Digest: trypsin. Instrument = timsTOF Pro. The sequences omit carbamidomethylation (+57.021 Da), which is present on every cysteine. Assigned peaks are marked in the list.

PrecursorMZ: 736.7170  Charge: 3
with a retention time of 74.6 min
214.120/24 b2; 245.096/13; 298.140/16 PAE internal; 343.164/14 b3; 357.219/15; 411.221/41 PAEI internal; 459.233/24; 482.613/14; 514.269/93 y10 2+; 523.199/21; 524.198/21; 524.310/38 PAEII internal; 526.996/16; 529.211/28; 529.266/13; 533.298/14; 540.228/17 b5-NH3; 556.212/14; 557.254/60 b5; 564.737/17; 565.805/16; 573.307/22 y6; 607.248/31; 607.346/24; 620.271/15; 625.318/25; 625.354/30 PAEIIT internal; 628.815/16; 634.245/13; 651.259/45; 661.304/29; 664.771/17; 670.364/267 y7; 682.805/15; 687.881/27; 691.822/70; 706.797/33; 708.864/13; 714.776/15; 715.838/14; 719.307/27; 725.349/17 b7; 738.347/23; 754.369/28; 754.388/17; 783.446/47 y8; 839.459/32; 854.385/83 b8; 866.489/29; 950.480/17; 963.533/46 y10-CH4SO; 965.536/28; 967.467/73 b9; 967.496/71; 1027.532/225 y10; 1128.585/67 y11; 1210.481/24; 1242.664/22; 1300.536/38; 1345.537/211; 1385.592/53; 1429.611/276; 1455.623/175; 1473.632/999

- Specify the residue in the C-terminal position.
  R = arginine.

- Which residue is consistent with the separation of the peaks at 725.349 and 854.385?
  The match is glutamate (E): gap 129.036, residue mass 129.043.

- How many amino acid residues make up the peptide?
  It contains 21 residues.

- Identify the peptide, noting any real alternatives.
  NVEDVPAEIITPM[+15.9949]IPAQGAAR
Certainty: high, 99%

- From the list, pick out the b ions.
  b2, b3, b5, b7, b8 and b9.